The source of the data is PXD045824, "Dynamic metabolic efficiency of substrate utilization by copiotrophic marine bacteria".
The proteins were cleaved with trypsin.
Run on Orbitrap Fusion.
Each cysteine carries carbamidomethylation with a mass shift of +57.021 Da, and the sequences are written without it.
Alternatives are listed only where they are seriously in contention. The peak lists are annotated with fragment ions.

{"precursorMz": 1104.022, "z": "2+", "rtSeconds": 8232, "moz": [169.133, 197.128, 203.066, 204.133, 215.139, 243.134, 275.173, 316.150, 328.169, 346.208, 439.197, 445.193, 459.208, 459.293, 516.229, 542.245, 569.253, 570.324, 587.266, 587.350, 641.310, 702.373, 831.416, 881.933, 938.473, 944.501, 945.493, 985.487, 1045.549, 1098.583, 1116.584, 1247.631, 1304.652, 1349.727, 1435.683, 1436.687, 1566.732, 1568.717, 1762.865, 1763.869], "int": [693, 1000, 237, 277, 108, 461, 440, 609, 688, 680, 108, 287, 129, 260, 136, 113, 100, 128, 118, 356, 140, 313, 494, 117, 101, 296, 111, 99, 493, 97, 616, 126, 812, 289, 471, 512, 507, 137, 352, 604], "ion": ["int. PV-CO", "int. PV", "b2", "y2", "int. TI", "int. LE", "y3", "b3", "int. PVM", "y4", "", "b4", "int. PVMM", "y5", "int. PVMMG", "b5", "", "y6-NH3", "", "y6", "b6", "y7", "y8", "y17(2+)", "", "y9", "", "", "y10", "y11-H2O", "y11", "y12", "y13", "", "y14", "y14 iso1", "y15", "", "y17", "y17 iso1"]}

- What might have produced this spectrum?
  {"SDLEPVMMGMATIEDQIAAGK": 0.99}

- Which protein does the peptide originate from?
  Metallo-beta-lactamase family protein (SPO3036, Q5LP16, Ruegeria pomeroyi), residues 613 to 633.

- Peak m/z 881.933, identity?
  The peak at m/z 881.933 is the ion y17(2+), which here means the last 17 residues (PVMMGMATIEDQIAAGK), charge 2+.

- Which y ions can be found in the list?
  y2, y3, y4, y5, y6, y7, y8, y9, y10, y11, y12, y13, y14, y15 and y17.

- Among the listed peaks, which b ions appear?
  b2, b3, b4, b5 and b6.